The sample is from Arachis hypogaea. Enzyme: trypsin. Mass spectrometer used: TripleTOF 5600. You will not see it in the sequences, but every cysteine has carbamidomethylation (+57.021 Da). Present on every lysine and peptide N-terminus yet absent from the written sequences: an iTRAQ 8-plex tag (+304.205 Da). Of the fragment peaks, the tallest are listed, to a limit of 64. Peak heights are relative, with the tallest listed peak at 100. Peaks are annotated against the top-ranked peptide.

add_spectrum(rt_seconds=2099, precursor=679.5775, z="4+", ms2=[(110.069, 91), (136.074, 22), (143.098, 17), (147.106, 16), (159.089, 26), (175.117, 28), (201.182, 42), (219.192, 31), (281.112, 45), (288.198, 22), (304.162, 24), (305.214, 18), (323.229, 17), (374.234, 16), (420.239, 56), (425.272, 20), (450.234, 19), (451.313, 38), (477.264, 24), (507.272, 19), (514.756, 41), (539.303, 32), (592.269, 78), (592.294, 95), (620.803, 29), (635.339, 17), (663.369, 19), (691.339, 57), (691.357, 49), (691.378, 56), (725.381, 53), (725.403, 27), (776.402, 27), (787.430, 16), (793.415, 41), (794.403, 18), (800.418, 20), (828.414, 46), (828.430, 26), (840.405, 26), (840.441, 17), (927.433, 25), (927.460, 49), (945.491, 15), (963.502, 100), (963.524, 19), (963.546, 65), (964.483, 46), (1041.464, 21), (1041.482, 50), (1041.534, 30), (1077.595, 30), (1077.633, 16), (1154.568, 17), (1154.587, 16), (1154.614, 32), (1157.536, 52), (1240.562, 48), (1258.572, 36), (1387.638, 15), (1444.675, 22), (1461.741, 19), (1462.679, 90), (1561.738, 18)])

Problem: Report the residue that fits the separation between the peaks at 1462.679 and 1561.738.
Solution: The difference is 99.059, which corresponds to valine (V), residue mass 99.068.

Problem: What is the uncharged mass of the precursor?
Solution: 2714.281 Da, from (m/z − 1.00728) × 4.

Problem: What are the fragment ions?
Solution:
y1 175.12
y2 288.20
y4 539.30
y5 725.38
y6 840.41
y7 927.43
y8 1041.48
y9 1154.57
b2 477.26
b3 592.29
b4 691.36
b5 828.41
b6^2 450.23
b7^2 514.76
b8 1157.54
b9 1258.57
b11 1462.68
b12 1561.74
b9-H2O 1240.56
b9-H2O^2 620.80
b10-H2O 1387.64
b11-H2O 1444.68
a5 800.42
int(FGV) 304.16
imm. H 110.07
imm. W 159.09
whole tag 305.21

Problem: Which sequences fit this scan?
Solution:
1. GDDVHAEETFGVLNSDWNHLR - 99%

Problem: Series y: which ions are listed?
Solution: y1, y2, y4, y5, y6, y7, y8 and y9.

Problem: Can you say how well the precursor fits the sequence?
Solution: The computed m/z is 679.5821; the error is therefore -6.7 ppm.

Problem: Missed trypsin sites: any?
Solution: No missed sites.